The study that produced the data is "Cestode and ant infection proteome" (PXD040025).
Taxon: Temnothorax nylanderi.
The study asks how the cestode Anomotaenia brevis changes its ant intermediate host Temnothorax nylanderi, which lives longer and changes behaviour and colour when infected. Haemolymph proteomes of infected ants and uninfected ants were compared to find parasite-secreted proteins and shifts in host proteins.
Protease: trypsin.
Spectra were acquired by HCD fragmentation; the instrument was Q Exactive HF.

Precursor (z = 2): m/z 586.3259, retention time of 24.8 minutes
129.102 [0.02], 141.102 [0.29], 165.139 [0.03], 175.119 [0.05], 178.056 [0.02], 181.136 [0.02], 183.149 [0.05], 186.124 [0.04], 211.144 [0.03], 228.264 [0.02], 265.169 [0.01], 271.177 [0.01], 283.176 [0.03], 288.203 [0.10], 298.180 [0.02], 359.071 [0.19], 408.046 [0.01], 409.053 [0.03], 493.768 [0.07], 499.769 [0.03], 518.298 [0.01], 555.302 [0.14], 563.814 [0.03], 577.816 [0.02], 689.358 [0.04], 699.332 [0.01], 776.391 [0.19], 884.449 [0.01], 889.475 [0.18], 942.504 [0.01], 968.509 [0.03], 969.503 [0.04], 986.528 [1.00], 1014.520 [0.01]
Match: [Carbamidomethyl]-KPLSGNTELR - leaning, 80%; alternatively K[Carbamidomethyl]PLSGNTELR - doubtful, 5%
The fragments leave the site open.
Observed mass: 1170.637 Da
Matched peaks under the best match:
y1 175.119
y2 288.203
y4 518.298
y6 689.358
y7 776.391
y8 889.475
y9 986.528
y9²⁺ 493.768
b1 186.124
b2 283.176
b8 884.449
y2-NH3 271.177
y9-H2O 968.509
y9-NH3 969.503
b2-H2O 265.169
parent-NH3²⁺ 577.816
int PL-CO 183.149
int PL 211.144